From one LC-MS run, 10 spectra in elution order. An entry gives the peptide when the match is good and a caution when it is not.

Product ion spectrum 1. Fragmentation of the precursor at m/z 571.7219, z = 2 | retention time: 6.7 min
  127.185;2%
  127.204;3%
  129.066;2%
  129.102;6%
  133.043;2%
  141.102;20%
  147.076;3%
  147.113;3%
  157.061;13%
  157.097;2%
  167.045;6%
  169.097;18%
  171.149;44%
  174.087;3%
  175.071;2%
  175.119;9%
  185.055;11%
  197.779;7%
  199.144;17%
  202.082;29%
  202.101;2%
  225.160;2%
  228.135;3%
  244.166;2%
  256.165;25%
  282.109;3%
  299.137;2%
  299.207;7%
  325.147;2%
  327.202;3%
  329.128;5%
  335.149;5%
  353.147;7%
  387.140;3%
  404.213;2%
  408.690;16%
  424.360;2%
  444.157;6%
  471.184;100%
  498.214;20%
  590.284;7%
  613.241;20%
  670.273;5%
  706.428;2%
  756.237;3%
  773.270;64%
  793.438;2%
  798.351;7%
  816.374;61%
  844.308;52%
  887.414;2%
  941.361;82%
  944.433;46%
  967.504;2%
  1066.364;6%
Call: SNPAC[Carbamidomethyl]DYC[Carbamidomethyl]R (prob. 99%)
Calculated monoisotopic mass: 1141.4281 Da
Mass error: +1.0 ppm
Peaks accounted for: {"133.043": "Imm-C(cam)", "141.102": "int. PA-CO", "169.097": "int. PA", "174.087": "a2", "175.119": "y1", "185.055": "b2-NH3", "202.082": "b2", "282.109": "b3-NH3", "299.137": "b3", "329.128": "int. PAC[Carbamidomethyl]", "335.149": "y2", "353.147": "b4-NH3", "387.140": "y5++", "444.157": "int. PAC[Carbamidomethyl]D", "471.184": "y7++", "498.214": "y3", "613.241": "y4", "756.237": "y5-NH3", "773.270": "y5", "844.308": "y6", "941.361": "y7"}

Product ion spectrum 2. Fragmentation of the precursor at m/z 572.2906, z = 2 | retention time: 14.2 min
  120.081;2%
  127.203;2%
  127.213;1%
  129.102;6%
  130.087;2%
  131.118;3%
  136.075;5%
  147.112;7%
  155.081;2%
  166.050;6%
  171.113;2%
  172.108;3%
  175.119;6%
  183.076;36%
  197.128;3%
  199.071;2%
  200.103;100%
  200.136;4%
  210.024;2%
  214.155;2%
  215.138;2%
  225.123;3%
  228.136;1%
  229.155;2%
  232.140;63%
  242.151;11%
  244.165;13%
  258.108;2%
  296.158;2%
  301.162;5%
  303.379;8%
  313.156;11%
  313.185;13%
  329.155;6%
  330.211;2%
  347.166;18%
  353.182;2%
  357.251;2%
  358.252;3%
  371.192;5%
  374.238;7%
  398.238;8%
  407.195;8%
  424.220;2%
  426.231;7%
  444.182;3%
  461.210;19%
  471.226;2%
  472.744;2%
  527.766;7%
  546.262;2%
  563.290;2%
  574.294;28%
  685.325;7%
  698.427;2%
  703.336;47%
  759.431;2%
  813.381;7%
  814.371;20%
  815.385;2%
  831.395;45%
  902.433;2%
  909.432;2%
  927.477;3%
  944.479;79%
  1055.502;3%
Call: AQLQELNN[Deamidated]GR (prob. 99%)
Calculated monoisotopic mass: 1142.5680 Da
Mass error: -1.2 ppm
Peaks accounted for: {"172.108": "a2", "175.119": "y1", "183.076": "b2-NH3", "200.103": "b2", "214.155": "int. QL-CO", "228.136": "int. LN", "232.140": "y2", "242.151": "int. QL", "258.108": "int. QE", "296.158": "b3-NH3", "313.185": "b3", "329.155": "y3-H2O", "347.166": "y3", "353.182": "int. LQE-H2O", "371.192": "int. LQE", "407.195": "y7-H2O++", "424.220": "b4-NH3", "444.182": "y4-NH3", "461.210": "y4", "472.744": "y8++", "527.766": "y9-H2O++", "563.290": "parent-H2O++", "574.294": "y5", "685.325": "y6-H2O", "703.336": "y6", "813.381": "y7-H2O", "814.371": "y7-NH3", "831.395": "y7", "944.479": "y8", "1055.502": "y9-NH3"}

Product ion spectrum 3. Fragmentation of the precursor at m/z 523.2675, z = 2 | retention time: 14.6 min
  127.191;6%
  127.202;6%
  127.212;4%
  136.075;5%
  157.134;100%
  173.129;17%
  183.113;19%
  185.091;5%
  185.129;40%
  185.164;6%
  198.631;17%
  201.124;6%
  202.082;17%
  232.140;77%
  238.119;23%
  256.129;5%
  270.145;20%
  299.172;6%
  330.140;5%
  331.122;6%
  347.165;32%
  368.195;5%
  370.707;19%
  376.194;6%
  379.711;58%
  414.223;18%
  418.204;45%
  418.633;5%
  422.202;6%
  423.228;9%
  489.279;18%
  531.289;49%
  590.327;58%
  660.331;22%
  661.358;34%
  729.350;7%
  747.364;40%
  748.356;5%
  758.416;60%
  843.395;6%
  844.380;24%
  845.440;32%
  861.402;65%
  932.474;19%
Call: ALNSELAN[Deamidated]GR (prob. 99%)
Calculated monoisotopic mass: 1044.5200 Da
Mass error: +0.4 ppm
Peaks accounted for: {"157.134": "a2", "185.129": "b2", "202.082": "int. NS", "232.140": "y2", "299.172": "b3", "330.140": "y3-NH3", "331.122": "int. NSE", "347.165": "y3", "368.195": "b4-H2O", "418.204": "y4", "422.202": "y8-H2O++", "531.289": "y5", "660.331": "y6", "729.350": "y7-H2O", "747.364": "y7", "843.395": "y8-H2O", "844.380": "y8-NH3", "861.402": "y8"}

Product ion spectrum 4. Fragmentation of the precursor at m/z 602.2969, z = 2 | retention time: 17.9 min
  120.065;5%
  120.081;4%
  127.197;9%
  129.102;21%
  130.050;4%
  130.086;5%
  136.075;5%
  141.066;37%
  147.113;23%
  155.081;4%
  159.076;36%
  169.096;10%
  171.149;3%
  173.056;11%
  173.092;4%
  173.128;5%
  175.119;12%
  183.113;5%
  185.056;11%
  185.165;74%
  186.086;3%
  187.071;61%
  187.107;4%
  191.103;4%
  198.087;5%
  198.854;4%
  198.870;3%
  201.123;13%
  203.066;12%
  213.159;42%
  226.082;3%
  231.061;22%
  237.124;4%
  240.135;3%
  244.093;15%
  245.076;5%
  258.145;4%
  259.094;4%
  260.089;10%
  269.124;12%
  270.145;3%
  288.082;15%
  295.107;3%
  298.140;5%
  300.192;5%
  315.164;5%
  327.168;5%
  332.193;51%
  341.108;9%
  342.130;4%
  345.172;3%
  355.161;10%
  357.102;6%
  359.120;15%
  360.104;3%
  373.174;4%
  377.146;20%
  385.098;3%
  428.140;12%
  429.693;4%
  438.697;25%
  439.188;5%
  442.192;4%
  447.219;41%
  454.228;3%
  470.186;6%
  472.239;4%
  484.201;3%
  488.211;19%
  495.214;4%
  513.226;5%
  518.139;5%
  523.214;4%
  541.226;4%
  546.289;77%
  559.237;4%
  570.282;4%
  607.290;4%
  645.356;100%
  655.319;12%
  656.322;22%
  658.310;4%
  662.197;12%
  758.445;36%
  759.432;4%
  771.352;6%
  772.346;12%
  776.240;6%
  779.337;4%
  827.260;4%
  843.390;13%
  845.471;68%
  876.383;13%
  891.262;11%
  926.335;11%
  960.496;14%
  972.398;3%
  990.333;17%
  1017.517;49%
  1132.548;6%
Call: ADGDSLVVDGQK (prob. 99%)
Calculated monoisotopic mass: 1202.5779 Da
Mass error: +1.1 ppm
Peaks accounted for: {"129.102": "y1-H2O", "130.086": "y1-NH3", "147.113": "y1", "159.076": "a2", "173.056": "int. DG", "173.128": "int. SL-CO", "183.113": "int. SL-H2O", "185.056": "int. DS-H2O", "185.165": "int. LV-CO", "186.086": "int. GQ", "187.071": "b2", "201.123": "int. SL", "203.066": "int. DS", "213.159": "int. LV", "226.082": "b3-H2O", "244.093": "b3", "258.145": "y2-NH3", "260.089": "int. GDS", "288.082": "int. DGD", "300.192": "int. SLV", "315.164": "y3-NH3", "332.193": "y3", "341.108": "b4-H2O", "359.120": "b4", "373.174": "int. GDSL", "428.140": "b5-H2O", "447.219": "y4", "472.239": "y9-NH3++", "541.226": "b6-H2O", "546.289": "y5", "559.237": "b6", "645.356": "y6", "658.310": "b7", "758.445": "y7", "845.471": "y8", "960.496": "y9", "1017.517": "y10", "1132.548": "y11"}

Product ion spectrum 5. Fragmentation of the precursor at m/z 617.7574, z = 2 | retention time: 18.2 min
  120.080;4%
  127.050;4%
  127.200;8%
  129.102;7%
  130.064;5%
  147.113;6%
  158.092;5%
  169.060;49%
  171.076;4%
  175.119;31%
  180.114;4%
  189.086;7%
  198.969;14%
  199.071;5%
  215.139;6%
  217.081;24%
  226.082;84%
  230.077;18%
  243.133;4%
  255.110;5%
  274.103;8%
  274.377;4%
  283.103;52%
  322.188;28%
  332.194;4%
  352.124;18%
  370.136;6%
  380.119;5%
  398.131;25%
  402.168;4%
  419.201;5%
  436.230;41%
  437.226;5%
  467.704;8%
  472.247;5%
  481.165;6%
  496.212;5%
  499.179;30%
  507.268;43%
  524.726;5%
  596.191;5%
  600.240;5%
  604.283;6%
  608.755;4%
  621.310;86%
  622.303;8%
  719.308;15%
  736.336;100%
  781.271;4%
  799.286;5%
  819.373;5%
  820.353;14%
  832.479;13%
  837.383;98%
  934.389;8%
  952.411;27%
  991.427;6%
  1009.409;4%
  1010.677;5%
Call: AN[Ammonia-loss]GGDTDNANFR (prob. 75%); anything else (prob. 25%)
Peaks accounted for: {"120.080": "Imm-F", "158.092": "y1-NH3", "169.060": "b2", "175.119": "y1", "189.086": "int. DT-CO", "199.071": "int. DT-H2O", "217.081": "int. DT", "226.082": "b3", "230.077": "int. DN", "255.110": "a4", "274.103": "int. GDT", "283.103": "b4", "322.188": "y2", "370.136": "a5", "380.119": "b5-H2O", "398.131": "b5", "419.201": "y7++", "436.230": "y3", "467.704": "y8-H2O++", "481.165": "b6-H2O", "496.212": "y9-H2O++", "499.179": "b6", "507.268": "y4", "524.726": "y10-H2O++", "596.191": "b7-H2O", "604.283": "y5-NH3", "608.755": "parent-H2O++", "621.310": "y5", "719.308": "y6-NH3", "736.336": "y6", "781.271": "b9-H2O", "799.286": "b9", "819.373": "y7-H2O", "820.353": "y7-NH3", "837.383": "y7", "952.411": "y8", "991.427": "y9-H2O"}

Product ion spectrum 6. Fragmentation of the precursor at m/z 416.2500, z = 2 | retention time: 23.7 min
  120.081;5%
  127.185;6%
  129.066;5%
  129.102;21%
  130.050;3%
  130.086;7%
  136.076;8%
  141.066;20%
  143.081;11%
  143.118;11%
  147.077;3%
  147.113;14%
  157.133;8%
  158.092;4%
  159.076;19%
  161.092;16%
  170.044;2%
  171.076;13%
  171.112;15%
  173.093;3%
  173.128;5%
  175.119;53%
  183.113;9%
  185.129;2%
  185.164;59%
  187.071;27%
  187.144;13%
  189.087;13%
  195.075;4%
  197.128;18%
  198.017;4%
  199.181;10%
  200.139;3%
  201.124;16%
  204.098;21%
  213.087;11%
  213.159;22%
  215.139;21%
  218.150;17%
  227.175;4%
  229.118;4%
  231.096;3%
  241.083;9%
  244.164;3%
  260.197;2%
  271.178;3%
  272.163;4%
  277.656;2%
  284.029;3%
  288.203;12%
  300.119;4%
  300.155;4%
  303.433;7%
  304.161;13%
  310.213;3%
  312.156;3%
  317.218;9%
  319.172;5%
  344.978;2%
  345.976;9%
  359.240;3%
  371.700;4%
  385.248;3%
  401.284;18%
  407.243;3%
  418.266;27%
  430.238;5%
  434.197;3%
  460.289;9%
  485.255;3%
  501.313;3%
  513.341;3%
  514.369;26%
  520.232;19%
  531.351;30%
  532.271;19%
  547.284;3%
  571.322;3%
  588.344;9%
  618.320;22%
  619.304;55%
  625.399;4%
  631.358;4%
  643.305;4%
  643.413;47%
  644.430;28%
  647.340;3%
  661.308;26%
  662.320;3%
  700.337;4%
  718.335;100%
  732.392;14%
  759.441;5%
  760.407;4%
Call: ADILTVAK selected as M+1 (prob. 90%)
Calculated monoisotopic mass: 829.4909 Da
Peaks accounted for: {"129.102": "y1-H2O", "130.086": "y1-NH3", "147.113": "y1", "159.076": "a2", "187.071": "b2", "200.139": "y2-H2O", "201.124": "y2-NH3", "218.150": "y2", "272.163": "a3", "300.155": "b3", "317.218": "y3", "407.243": "parent-NH3++", "418.266": "y4", "513.341": "y5-H2O", "531.351": "y5", "644.430": "y6"}

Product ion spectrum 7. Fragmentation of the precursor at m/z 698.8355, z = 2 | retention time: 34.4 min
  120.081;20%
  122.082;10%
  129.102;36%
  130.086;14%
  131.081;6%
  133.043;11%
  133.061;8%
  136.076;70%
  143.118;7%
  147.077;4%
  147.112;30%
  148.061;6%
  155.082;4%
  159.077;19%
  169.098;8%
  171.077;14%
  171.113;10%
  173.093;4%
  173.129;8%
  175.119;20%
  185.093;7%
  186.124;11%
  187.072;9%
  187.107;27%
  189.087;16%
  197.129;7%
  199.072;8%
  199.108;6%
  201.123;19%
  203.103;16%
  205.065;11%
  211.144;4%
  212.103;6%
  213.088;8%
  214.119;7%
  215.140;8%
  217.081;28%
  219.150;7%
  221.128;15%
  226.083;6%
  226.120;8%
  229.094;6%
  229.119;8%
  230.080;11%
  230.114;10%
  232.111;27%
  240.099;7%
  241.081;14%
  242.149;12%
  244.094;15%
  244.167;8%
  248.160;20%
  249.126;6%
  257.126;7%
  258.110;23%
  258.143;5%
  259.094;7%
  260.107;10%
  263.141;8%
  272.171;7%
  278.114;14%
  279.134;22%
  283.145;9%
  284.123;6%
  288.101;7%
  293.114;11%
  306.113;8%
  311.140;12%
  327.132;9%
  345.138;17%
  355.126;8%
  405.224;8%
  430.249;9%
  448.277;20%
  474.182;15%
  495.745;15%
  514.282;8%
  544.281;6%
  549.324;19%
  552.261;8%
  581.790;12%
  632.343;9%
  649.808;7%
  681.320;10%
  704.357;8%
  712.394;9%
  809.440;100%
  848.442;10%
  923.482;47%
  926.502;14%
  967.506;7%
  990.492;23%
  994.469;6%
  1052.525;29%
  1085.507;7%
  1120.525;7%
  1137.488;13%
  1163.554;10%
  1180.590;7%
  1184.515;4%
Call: TDQENPYTSLTK (prob. 99%)
Calculated monoisotopic mass: 1395.6518 Da
Mass error: +3.3 ppm
Peaks accounted for: {"129.102": "y1-H2O", "130.086": "y1-NH3", "136.076": "Imm-Y", "147.112": "y1", "189.087": "a2", "199.072": "b2-H2O", "217.081": "b2", "248.160": "y2", "327.132": "b3-H2O", "345.138": "b3", "405.224": "y7++", "448.277": "y4", "474.182": "b4", "549.324": "y5", "581.790": "y10-H2O++", "809.440": "y7", "923.482": "y8", "1052.525": "y9", "1163.554": "y10-NH3", "1180.590": "y10"}

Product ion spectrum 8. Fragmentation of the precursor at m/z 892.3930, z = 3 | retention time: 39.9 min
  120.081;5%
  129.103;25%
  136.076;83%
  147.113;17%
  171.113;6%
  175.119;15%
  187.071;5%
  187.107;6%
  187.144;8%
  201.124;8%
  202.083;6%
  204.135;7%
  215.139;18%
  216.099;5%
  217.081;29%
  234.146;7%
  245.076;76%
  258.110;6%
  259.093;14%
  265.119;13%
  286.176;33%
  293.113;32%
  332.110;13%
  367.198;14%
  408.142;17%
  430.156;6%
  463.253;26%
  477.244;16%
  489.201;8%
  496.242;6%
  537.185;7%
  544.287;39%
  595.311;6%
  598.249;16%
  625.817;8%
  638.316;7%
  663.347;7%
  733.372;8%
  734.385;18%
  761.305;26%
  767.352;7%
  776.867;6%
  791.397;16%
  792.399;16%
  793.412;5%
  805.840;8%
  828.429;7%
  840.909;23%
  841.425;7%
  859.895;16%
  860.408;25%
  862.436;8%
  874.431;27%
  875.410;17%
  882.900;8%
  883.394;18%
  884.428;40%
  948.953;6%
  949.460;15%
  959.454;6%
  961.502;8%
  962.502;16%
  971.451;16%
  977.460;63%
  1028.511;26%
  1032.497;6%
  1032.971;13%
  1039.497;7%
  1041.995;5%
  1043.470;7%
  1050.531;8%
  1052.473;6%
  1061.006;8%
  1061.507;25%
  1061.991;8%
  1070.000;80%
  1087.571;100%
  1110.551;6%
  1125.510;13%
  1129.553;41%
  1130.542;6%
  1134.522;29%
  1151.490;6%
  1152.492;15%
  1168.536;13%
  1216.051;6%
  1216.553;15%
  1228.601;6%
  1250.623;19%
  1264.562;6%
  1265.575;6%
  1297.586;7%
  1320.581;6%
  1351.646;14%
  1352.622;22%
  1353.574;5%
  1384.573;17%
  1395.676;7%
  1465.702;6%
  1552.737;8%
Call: DEYEGQGESGASNTYPQQC[Carbamidomethyl]SALRK (prob. 99%)
Calculated monoisotopic mass: 2674.1565 Da
Mass error: +0.2 ppm
Peaks accounted for: {"129.103": "y1-H2O", "136.076": "Imm-Y", "147.113": "y1", "187.071": "int. EG", "202.083": "int. SN", "216.099": "int. NT", "217.081": "a2", "245.076": "b2", "265.119": "int. TY", "293.113": "int. EY", "408.142": "b3", "537.185": "b4", "544.287": "y9++", "625.817": "y10++", "733.372": "y12++", "734.385": "y6", "776.867": "y13++", "840.909": "y15++", "875.410": "y16-H2O++", "884.428": "y16++", "948.953": "y17++", "977.460": "y18++", "1032.497": "y19-H2O++", "1032.971": "y19-NH3++", "1061.006": "y20-H2O++", "1070.000": "y20++", "1087.571": "y9", "1125.510": "y21-H2O++", "1134.522": "y21++", "1216.051": "y22++", "1216.553": "y22++ 13C", "1250.623": "y10", "1465.702": "y12", "1552.737": "y13"}

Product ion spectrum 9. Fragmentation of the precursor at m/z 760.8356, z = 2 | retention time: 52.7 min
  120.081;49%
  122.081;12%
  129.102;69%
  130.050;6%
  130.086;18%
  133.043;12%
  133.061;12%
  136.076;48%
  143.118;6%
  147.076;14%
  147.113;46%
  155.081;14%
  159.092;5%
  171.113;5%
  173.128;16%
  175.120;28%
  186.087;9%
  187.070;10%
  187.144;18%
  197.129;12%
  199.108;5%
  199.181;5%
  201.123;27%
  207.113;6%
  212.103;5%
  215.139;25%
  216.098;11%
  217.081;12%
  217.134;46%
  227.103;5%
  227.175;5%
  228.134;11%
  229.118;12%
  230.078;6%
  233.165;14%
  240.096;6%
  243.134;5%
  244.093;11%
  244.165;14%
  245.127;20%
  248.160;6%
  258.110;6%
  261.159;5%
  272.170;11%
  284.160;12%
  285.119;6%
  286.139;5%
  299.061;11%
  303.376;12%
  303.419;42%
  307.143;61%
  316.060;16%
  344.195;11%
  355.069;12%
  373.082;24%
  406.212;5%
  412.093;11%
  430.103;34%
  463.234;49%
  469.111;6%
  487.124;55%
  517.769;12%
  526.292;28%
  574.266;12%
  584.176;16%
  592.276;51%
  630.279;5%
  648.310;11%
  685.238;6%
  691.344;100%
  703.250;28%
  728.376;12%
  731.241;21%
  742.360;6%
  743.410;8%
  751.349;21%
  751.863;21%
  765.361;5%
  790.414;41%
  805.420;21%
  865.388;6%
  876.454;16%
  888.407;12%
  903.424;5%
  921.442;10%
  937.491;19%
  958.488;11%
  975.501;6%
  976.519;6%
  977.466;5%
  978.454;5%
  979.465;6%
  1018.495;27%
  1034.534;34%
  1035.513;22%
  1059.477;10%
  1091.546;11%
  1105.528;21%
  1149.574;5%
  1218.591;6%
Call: C[Pyro-carbamidomethyl]DGGGGPFVVEGVC[Carbamidomethyl]K (prob. 40%); anything else (prob. 60%)
Peaks accounted for: {"120.081": "Imm-F", "129.102": "y1-H2O", "130.086": "y1-NH3", "133.043": "Imm-C(cam)", "147.113": "y1", "155.081": "int. GP", "187.070": "int. EG", "201.123": "int. VE-CO", "212.103": "int. GGP", "217.134": "int. PF-CO", "229.118": "int. VE", "230.078": "int. DGG", "245.127": "int. PF", "286.139": "int. VEG", "307.143": "y2", "316.060": "b3", "344.195": "int. PFV", "355.069": "b4-H2O", "373.082": "b4", "406.212": "y3", "412.093": "b5-H2O", "430.103": "b5", "463.234": "y4", "469.111": "b6-H2O", "487.124": "b6", "517.769": "y9++", "574.266": "y5-H2O", "584.176": "b7", "592.276": "y5", "691.344": "y6", "703.250": "a8", "731.241": "b8", "790.414": "y7", "1034.534": "y9", "1091.546": "y10"}

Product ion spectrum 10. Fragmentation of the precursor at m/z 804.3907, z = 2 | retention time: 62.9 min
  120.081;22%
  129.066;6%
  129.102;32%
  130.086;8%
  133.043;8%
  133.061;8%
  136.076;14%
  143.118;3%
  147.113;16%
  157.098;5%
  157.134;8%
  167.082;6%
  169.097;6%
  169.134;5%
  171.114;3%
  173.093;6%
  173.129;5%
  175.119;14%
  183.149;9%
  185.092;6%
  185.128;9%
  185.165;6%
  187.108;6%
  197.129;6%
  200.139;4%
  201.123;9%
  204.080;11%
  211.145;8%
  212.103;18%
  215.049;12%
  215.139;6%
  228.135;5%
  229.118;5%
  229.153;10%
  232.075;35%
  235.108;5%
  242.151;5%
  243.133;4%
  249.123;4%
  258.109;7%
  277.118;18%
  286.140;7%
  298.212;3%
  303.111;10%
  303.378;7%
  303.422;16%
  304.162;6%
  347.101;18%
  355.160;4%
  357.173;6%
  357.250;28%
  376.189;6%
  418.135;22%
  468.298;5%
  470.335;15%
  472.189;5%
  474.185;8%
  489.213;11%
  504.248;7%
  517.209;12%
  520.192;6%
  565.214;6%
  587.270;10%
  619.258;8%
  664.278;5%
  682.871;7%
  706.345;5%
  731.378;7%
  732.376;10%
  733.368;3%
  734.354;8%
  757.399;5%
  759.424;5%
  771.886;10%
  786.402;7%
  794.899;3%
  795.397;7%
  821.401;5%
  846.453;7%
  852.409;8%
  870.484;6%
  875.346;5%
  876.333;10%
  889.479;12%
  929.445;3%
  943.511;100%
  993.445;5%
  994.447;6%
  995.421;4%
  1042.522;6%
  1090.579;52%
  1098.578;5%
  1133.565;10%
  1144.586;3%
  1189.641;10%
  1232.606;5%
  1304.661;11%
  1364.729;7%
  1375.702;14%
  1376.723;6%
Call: AC[Carbamidomethyl]ADVFPSSSDLPIK selected as M+1 (prob. 99%)
Calculated monoisotopic mass: 1605.7709 Da
Peaks accounted for: {"120.081": "Imm-F", "129.102": "y1-H2O", "130.086": "y1-NH3", "133.043": "Imm-C(cam)", "147.113": "y1", "204.080": "a2", "232.075": "b2", "286.140": "int. ADV", "303.111": "b3", "347.101": "int. C[Carbamidomethyl]AD", "357.250": "y3", "418.135": "b4", "470.335": "y4", "474.185": "int. PSSSD", "489.213": "a5", "517.209": "b5", "587.270": "int. PSSSDL", "664.278": "b6", "759.424": "y7", "794.899": "parent-H2O++", "795.397": "parent-H2O++ 13C", "846.453": "y8", "943.511": "y9", "1090.579": "y10", "1189.641": "y11", "1304.661": "y12", "1375.702": "y13"}

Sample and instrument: The digestion used trypsin. Fragmentation used: HCD.